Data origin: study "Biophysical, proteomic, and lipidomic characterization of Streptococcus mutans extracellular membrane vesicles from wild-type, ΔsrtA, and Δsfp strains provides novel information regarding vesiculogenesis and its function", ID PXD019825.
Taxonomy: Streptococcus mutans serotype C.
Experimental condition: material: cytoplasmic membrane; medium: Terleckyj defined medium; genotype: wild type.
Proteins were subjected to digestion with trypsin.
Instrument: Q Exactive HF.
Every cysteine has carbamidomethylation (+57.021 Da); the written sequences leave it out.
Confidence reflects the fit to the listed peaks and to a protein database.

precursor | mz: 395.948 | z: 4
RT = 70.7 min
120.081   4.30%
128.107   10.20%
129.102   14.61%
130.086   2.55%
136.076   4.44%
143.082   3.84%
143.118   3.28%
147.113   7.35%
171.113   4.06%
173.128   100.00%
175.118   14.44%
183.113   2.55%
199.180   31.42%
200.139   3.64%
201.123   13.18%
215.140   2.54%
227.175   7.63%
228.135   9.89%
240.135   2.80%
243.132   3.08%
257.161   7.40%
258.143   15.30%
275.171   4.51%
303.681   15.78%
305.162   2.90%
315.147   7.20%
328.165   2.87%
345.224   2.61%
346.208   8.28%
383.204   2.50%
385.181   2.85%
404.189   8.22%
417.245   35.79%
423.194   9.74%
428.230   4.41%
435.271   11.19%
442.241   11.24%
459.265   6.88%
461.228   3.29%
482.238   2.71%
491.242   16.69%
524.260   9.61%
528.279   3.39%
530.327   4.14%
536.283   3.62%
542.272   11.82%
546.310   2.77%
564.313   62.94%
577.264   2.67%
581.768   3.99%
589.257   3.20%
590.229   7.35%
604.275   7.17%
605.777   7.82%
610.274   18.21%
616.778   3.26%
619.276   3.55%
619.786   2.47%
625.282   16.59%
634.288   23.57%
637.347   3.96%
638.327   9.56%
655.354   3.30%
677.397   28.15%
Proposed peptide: SIIGGGDSAAAAINLGR with a calcium ion in place of two protons (+37.947 Da) (unlocalised)
Confidence: 0.40
Measured neutral mass: 1579.763 Da
What each peak is: a2 = 173.13; y1 = 175.12; b2-H2O = 183.11; b2 = 201.12; internal IGG = 228.14; y3 = 345.22; y4-NH3 = 442.24; y4 = 459.27; y12++ = 577.26; y13++ = 605.78; y14-H2O++ = 625.28; y14++ = 634.29